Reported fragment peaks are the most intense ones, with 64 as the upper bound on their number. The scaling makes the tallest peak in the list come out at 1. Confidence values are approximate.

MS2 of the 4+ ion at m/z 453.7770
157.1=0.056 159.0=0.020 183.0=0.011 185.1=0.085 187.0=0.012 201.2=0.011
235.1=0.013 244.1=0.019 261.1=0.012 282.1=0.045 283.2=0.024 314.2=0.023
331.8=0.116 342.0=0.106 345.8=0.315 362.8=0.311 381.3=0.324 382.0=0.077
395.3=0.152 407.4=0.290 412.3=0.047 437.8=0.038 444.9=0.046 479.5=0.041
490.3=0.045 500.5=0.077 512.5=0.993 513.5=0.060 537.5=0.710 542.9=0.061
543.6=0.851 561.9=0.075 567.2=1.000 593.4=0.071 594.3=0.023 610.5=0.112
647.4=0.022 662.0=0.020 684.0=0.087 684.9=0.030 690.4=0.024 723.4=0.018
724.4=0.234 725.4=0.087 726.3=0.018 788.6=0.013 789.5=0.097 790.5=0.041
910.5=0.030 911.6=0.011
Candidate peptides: {"LAEK[+4.0251]FPVISVPHLPEK[+4.0251]": 0.99}
Modified residues: a SILAC label on K4 and a SILAC label on K16; Theoretical neutral mass: 1811.0797 Da; Cleavages seen: 11 of 15; Organism: Homo sapiens; Observed mass: 1811.079 Da
Assignments:
mz,ion
567.2,y15^3
512.5,y9^2
543.6,y14^3
345.8,b6^2
362.8,y6^2
407.4,y11^3
724.4,y6
395.3,b7^2
610.5,y11^2
342.0,y9^3
789.5,b7
725.4,y6 M+1
684.0,y12^2
185.1,b2
500.5,y13^3
561.9,y10^2
157.1,a2
412.3,y7^2
490.3,y4
790.5,b7 M+1
910.5,y8
690.4,b6
314.2,b3
662.0,b12^2
911.6,y8 M+1

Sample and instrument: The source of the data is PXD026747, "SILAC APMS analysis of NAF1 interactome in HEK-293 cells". Species of origin: Homo sapiens. Recorded for this sample: strain: Flp-In T-REx 293; material: cells; time: 3 h induction. The digesting enzyme was trypsin. Acquisition instrument: LTQ Orbitrap Elite. Low-resolution MS/MS; allow 0.5 m/z on fragment masses.